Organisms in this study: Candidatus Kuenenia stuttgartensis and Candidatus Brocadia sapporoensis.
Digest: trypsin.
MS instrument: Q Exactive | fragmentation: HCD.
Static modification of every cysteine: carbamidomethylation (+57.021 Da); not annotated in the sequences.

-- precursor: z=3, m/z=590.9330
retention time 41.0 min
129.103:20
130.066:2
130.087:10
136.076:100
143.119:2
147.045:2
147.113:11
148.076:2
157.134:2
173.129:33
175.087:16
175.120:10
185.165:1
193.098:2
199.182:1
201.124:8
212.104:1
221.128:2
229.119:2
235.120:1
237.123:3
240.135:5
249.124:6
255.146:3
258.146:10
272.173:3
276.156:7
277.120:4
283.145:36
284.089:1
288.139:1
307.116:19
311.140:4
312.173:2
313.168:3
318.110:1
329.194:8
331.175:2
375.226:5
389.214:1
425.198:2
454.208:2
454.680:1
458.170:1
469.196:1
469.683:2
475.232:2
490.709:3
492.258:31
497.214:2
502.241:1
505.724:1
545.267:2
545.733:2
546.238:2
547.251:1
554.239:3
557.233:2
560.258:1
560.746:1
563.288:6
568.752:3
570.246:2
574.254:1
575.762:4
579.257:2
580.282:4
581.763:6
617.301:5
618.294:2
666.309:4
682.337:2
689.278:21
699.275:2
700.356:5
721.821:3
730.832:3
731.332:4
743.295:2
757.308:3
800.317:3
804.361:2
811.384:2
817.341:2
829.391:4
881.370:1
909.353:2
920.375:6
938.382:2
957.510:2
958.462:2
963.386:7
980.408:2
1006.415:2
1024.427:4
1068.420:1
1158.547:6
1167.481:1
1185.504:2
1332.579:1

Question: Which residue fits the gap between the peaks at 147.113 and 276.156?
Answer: The spacing of 129.043 matches glutamate (E), whose residue mass is 129.043.

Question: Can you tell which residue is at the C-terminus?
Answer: Lysine, K.

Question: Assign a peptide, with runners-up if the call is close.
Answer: {"YFEGDW(+15.99)KEHGMVEK": "99%"}

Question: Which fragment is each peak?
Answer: y(1)-H2O 129.103, y(1)-NH3 130.087, immonium Y 136.076, y(1) 147.113, VE-CO internal 201.124, VE internal 229.119, FE-CO internal 249.124, y(2)-H2O 258.146, y(2) 276.156, FE internal 277.120, a(2) 283.145, GMV internal 288.139, b(2) 311.140, DW(+15.99) internal 318.110, W(+15.99)K internal 331.175, y(3) 375.226, HGMV internal 425.198, y(5) 563.288, y(9)++ 580.282, y(11)++ 666.309, y(6)-H2O 682.337, y(12)-H2O++ 721.821, y(12)++ 730.832, y(12)++ 13C 731.332, y(13)++ 804.361, y(7)-H2O 811.384, y(7) 829.391

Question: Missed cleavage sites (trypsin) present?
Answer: The missed-cleavage count is 1, with no cut after K7.